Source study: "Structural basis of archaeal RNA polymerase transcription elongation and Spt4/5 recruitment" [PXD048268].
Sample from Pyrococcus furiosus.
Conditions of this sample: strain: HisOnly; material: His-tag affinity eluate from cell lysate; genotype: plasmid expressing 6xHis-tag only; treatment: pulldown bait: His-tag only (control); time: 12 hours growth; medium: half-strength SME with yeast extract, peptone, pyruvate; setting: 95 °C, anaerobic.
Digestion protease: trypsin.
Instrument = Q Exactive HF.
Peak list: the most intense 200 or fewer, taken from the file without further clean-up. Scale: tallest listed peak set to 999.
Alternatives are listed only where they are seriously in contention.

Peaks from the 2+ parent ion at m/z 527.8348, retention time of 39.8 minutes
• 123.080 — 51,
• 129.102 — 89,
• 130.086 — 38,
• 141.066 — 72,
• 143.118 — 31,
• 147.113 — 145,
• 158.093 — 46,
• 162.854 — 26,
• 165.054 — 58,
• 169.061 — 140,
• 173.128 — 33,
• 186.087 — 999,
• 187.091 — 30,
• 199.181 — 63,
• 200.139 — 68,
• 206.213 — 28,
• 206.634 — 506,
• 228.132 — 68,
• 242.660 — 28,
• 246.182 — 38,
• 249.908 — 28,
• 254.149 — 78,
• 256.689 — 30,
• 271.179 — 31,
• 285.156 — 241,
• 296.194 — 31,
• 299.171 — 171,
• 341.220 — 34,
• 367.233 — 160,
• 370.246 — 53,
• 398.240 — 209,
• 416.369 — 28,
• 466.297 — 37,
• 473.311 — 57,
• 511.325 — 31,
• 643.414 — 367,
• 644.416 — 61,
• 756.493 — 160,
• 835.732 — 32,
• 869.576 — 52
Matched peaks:
147.113  y1
246.182  y2
473.311  y4
643.414  y6
756.493  y7
869.576  y8
186.087  b2
299.171  b3
129.102  y1-H2O
130.086  y1-NH3
370.246  y7-NH3^2+
169.061  b2-NH3
158.093  a2
271.179  a3
200.139  internal NL-CO
228.132  internal NL
285.156  internal GIN
341.220  internal NLI
398.240  internal NLIG
187.091  b2 iso1
644.416  y6 iso1
What it could be:
1. ANLIGINLVK (0.99)
Mods: none | Chemical formula: C48H87N13O13 | Calculated monoisotopic mass: 1053.6546 Da | Cleavages seen: 6 of 9 | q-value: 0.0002